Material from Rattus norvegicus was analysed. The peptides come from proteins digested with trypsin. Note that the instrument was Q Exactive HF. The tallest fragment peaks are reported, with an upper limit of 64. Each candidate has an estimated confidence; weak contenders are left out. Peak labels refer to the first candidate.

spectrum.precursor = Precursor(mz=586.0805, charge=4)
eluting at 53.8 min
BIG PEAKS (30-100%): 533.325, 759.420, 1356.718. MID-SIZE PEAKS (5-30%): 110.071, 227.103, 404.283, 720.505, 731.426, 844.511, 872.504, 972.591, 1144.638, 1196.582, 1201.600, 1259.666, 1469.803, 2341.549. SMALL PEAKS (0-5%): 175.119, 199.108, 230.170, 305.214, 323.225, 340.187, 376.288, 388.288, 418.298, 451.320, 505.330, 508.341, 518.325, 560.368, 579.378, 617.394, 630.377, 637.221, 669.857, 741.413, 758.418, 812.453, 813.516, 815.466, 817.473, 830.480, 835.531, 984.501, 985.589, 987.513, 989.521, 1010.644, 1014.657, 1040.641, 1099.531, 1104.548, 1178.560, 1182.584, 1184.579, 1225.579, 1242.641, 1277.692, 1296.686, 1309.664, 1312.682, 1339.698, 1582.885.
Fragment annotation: 175.119 is y_1 | 720.505 is y_3 | 835.531 is y_4 | 972.591 is y_5 | 1144.638 is y_7 | 1259.666 is y_8 | 1356.718 is y_9 | 1469.803 is y_10 | 1582.885 is y_11 | 404.283 is b_1 | 533.325 is b_2 | 630.377 is b_3 | 759.420 is b_4 | 872.504 is b_5 | 985.589 is b_6 | 1242.641 is y_8-NH3 | 1339.698 is y_9-NH3 | 669.857 is y_9-H2O^2+ | 741.413 is b_4-H2O | 376.288 is a_1 | 505.330 is a_2 | 731.426 is a_4 | 844.511 is a_5 | 199.108 is int(EP-CO) | 227.103 is int(EP) | 340.187 is int(PEI) | 637.221 is int(PDGDHD) | 110.071 is imm. H | 305.214 is tag ion
Interpretation: [TMTpro]-VEPEILPDGDHDLK[TMTpro]R 99%
PTMs: a TMTpro tag on the N-terminus and a TMTpro tag on K14
Calculated monoisotopic mass: 2340.2935 Da
Cleavages seen: 12 of 14
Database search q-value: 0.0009
Precursor neutral mass: 2340.293 Da
Termini: one end was not made by the enzyme
Order not shown by the fragments: G9-D10, L13-K14